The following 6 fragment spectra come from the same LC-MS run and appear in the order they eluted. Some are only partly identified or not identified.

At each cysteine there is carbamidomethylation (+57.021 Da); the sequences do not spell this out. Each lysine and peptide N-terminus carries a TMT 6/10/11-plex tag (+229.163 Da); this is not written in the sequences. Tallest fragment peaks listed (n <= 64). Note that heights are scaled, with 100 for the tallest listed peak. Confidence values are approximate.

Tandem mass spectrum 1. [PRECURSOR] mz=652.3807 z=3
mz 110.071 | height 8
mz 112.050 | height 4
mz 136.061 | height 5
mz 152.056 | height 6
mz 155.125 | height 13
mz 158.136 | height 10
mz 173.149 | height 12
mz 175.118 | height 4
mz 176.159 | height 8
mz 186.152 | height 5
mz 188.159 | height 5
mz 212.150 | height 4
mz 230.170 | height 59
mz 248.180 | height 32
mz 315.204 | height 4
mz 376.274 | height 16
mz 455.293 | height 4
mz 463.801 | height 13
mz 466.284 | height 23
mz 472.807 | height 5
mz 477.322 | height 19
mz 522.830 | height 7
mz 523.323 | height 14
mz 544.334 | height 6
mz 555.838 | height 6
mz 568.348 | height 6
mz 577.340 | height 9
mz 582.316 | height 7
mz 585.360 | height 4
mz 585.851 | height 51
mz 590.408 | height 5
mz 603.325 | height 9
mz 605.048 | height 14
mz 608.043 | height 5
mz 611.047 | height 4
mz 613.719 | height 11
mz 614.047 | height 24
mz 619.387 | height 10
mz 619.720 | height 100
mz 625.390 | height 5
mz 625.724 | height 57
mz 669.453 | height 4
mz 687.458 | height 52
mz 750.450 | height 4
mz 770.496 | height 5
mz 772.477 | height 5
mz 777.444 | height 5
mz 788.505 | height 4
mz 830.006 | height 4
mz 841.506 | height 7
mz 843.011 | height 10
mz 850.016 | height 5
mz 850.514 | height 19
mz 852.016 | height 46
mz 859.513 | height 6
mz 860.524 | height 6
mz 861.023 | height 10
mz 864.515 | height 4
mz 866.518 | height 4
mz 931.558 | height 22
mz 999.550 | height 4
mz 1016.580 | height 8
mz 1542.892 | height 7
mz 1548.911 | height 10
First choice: TKQDRT[+79.9663]PLTK, 0.99
Precursor mass error: -0.9 ppm | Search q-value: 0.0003
Peak identities: 619.720 [prec-H3PO4+++]; 230.170 [tag ion]; 687.458 [y4]; 585.851 [b6-H3PO4++]; 466.284 [b4++]; 931.558 [b4]; 477.322 [y2]; 376.274 [y1]; 463.801 [y6-H3PO4++]; 544.334 [b5++]; 770.496 [y5-H3PO4]; 590.408 [y3]; 669.453 [y4-H2O]

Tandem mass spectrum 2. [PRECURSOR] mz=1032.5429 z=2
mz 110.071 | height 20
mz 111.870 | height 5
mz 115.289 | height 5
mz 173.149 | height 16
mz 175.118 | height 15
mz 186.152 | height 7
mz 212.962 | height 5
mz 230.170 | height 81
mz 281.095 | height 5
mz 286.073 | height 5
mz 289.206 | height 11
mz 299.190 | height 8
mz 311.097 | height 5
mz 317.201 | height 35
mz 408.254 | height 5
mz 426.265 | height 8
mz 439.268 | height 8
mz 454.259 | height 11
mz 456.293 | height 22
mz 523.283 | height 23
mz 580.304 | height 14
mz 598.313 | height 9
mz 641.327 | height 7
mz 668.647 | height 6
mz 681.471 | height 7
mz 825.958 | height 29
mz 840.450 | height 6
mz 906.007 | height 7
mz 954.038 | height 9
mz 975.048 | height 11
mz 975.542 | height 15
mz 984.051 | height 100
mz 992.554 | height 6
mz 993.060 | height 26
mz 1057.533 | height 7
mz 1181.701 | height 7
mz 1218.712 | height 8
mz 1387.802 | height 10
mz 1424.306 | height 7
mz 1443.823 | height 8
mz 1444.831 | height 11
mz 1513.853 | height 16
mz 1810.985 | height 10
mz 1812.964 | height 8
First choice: SHS[+79.9663]GPAGSFNKPAIR, 0.98
Precursor mass error: -0.3 ppm | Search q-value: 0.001
Peak identities: 230.170 [tag ion]; 317.201 [b1]; 523.283 [b3-H3PO4]; 456.293 [y4]; 110.071 [imm. H]; 175.118 [y1]; 580.304 [b4-H3PO4]; 289.206 [a1]; 1444.831 [y12 M+1]; 454.259 [b2]; 1443.823 [y12]; 439.268 [y4-NH3]; 426.265 [a2]; 1218.712 [y9]

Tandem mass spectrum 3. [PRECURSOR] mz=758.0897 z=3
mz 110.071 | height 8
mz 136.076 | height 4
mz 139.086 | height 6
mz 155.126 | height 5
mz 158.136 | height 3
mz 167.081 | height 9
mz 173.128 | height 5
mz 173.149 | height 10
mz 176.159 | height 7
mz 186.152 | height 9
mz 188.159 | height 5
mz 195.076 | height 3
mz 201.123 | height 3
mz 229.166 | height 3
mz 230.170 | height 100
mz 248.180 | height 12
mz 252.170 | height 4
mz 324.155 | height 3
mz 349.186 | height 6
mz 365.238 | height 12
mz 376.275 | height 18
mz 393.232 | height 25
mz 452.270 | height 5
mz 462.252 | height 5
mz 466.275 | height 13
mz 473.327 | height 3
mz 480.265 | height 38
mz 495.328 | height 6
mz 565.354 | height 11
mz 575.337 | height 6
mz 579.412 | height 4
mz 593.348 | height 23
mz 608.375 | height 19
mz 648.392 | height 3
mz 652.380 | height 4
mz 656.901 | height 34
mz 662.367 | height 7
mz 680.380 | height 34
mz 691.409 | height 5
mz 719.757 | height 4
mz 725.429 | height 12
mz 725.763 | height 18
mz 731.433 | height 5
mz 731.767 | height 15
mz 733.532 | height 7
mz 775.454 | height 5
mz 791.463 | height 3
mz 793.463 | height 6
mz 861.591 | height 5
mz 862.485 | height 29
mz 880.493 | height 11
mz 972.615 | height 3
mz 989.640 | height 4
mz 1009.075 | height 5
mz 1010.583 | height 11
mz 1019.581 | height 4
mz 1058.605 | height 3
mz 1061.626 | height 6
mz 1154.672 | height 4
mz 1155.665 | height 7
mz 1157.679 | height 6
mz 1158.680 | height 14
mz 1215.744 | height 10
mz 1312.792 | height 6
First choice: YSISLS[+79.9663]PPEQQKK, 0.99
Precursor mass error: -0.5 ppm | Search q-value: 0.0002
Peak identities: 230.170 [tag ion]; 480.265 [b2]; 680.380 [b4]; 656.901 [y7++]; 862.485 [b6-H3PO4]; 393.232 [b1]; 593.348 [b3]; 608.375 [y6++]; 725.763 [prec-H3PO4+++ M+1]; 376.275 [y1]; 365.238 [a1]; 725.429 [prec-H3PO4+++]; 565.354 [a3]; 1215.744 [y6]; 662.367 [b4-H2O]; 733.532 [y2]; 1312.792 [y7]; 793.463 [b5]; 495.328 [y4++]; 575.337 [b3-H2O]; 452.270 [a2]; 173.128 [int SI-CO]; 462.252 [b2-H2O]; 861.591 [y3]; 775.454 [b5-H2O]; 691.409 [y8-H3PO4++]; 136.076 [imm. Y]; 652.380 [a4]; 989.640 [y4]; 324.155 [int PPE]; 972.615 [y4-NH3]; 791.463 [y10-H3PO4++]; 648.392 [y7-NH3++]; 201.123 [int SI]

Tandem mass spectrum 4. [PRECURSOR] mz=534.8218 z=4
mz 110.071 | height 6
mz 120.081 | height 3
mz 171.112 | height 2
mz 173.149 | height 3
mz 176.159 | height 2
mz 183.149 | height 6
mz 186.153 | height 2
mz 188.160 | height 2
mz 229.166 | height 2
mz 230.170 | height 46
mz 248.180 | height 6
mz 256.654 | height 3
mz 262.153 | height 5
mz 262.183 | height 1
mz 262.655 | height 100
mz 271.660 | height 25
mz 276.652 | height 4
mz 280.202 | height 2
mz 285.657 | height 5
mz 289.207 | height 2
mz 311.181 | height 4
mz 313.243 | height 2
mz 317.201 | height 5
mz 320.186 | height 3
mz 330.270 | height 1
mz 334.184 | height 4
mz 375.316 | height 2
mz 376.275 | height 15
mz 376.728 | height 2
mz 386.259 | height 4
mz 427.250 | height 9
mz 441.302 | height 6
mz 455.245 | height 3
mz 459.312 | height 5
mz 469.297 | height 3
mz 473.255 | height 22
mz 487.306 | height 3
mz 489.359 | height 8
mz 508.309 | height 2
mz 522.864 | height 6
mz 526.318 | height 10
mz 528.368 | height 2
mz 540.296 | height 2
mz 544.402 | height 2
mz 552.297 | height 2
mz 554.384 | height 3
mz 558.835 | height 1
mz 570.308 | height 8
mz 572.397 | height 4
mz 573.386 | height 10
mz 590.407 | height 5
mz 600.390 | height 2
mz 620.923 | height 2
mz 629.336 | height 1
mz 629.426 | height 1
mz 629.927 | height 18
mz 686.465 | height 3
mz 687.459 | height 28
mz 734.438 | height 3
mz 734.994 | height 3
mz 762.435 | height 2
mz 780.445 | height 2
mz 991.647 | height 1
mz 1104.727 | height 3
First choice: SSS[+79.9663]PPILTKPTLK, 0.80 or SS[+79.9663]SPPILTKPTLK, 0.20
The fragments leave the site open.
Peak identities for the first candidate: 230.170 [tag ion]; 687.459 [y4]; 473.255 [b3-H3PO4]; 629.927 [y7++]; 376.275 [y1]; 573.386 [y6++]; 489.359 [y2]; 570.308 [b4-H3PO4]; 522.864 [y5++]; 317.201 [b1]; 590.407 [y3]; 572.397 [y3-H2O]; 686.465 [y8++]; 734.994 [y9++]; 289.207 [a1]; 620.923 [y7-H2O++]; 780.445 [b6-H3PO4]

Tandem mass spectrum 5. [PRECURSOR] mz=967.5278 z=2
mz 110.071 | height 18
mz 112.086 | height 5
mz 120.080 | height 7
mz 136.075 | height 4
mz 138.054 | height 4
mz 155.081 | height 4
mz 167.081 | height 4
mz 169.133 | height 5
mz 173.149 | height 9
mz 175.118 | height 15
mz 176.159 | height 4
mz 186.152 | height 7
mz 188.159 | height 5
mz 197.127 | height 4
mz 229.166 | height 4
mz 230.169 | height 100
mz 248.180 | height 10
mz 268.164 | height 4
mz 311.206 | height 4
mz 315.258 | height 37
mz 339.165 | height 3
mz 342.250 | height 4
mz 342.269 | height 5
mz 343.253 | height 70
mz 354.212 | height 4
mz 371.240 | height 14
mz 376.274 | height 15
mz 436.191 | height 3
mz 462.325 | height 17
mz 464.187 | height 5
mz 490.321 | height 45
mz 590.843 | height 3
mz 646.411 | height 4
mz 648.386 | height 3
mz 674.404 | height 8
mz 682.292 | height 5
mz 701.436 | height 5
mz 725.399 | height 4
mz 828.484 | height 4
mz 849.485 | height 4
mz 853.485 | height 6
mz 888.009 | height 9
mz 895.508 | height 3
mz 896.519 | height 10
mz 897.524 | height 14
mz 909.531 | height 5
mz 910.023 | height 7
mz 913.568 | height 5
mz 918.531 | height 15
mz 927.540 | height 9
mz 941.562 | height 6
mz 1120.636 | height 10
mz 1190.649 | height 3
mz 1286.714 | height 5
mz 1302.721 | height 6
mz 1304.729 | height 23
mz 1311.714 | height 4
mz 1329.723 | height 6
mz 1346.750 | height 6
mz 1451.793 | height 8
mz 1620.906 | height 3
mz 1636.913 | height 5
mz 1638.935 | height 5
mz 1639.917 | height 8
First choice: LFPSPGLPTRTS[+79.9663]PVR, 0.80 or LFPSPGLPTRT[+79.9663]SPVR, 0.15
The fragments leave the site open.
Peak identities for the first candidate: 230.169 [tag ion]; 343.253 [b1]; 490.321 [b2]; 315.258 [a1]; 462.325 [a2]; 918.531 [prec-H3PO4++]; 175.118 [y1]; 371.240 [y3]; 674.404 [b4]; 120.080 [imm. F]; 941.562 [b7]; 1346.750 [y13-H3PO4]; 112.086 [imm. R-NH3]; 913.568 [a7]; 646.411 [a4]; 268.164 [int PGL]; 354.212 [y3-NH3]; 828.484 [b6]; 339.165 [int PSPG]; 648.386 [b10++]; 895.508 [y8-H3PO4]

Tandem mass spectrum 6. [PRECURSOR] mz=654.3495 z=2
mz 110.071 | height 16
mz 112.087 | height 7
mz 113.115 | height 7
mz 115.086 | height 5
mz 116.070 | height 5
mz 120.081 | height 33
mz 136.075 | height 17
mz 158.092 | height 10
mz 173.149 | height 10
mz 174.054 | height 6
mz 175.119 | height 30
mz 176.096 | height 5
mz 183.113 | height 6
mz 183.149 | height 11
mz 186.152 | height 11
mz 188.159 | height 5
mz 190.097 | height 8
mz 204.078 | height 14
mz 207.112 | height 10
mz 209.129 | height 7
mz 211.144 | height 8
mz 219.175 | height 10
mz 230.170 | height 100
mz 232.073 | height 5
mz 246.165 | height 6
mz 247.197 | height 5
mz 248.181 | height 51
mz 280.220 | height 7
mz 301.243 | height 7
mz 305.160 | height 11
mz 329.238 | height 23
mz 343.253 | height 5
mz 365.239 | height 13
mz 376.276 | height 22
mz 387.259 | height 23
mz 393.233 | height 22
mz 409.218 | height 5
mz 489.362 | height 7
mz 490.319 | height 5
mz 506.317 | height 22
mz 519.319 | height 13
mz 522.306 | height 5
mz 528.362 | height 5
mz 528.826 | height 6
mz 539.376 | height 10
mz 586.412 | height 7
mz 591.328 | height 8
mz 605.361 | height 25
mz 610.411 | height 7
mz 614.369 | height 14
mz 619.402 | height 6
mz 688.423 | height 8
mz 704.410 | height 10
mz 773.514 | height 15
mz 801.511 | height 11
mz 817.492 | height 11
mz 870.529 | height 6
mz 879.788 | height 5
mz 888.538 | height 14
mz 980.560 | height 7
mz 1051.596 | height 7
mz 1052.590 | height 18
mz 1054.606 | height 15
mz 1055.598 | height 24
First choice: YLLS[+79.9663]LSFR, 0.90 or YILS[+79.9663]LSFR, 0.10
Mass alone cannot separate the I and L versions.
Precursor mass error: -3.4 ppm | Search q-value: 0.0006
Peak identities for the first candidate: 230.170 [tag ion]; 120.081 [imm. F]; 175.119 [y1]; 605.361 [prec-H3PO4++]; 506.317 [b2]; 393.233 [b1]; 136.075 [imm. Y]; 888.538 [b6-H3PO4]; 365.239 [a1]; 817.492 [y7-H3PO4]; 801.511 [b5-H3PO4]; 305.160 [y2-NH3]; 704.410 [y6-H3PO4]; 158.092 [y1-NH3]; 591.328 [y5-H3PO4]; 688.423 [b4-H3PO4]; 112.087 [imm. R-NH3]; 619.402 [b3]; 409.218 [y3]; 522.306 [y4]

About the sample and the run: The material is from Homo sapiens. The study asks how pancreatic cancer cells adapt to pharmacologic inhibition of the amino acid transporter LAT1. MIA PaCa-2 cells were treated with the LAT1 inhibitor JPH203, and a second experiment combined it with the AKT inhibitor MK-2206. Each experiment is one TMT-multiplexed set: the phosphoproteomics set was enriched by IMAC and run as several fractions, and the combination set was run as two runs. The proteins were cleaved with trypsin. MS used: Q Exactive.